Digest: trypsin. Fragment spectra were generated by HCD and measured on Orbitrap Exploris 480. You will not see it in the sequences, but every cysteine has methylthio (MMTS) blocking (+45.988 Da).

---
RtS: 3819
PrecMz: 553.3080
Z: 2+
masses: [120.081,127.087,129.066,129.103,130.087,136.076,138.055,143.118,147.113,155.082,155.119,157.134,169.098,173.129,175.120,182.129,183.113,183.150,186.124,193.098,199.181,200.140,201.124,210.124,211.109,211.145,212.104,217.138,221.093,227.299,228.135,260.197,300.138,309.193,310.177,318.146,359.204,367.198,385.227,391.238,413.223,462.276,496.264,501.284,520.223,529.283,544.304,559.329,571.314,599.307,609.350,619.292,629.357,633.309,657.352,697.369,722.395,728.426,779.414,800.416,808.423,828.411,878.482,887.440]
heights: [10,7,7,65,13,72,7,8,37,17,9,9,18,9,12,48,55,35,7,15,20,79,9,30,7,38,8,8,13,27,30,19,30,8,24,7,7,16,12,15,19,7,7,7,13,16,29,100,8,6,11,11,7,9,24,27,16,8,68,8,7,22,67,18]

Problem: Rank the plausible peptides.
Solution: QVVGYPAMIK - confident

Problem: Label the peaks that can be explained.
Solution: 129.103 -> y1-H2O | 130.087 -> y1-NH3 | 136.076 -> immonium Y | 147.113 -> y1 | 169.098 -> PA internal | 193.098 -> GY-CO internal | 200.140 -> a2 | 210.124 -> b2-H2O | 211.109 -> b2-NH3 | 221.093 -> GY internal | 228.135 -> b2 | 260.197 -> y2 | 300.138 -> PAM internal | 309.193 -> b3-H2O | 310.177 -> b3-NH3 | 318.146 -> GYP internal | 367.198 -> b4-NH3 | 391.238 -> y3 | 413.223 -> PAMI internal | 462.276 -> y4 | 529.283 -> b5-H2O | 544.304 -> precursor-H2O++ | 559.329 -> y5 | 697.369 -> b7-H2O | 722.395 -> y6 | 779.414 -> y7 | 828.411 -> b8-H2O | 878.482 -> y8

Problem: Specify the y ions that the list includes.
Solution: y1, y2, y3, y4, y5, y6, y7 and y8.

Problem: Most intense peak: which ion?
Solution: At m/z 559.329: y5, corresponding to the last 5 residues (PAMIK), charge 1+.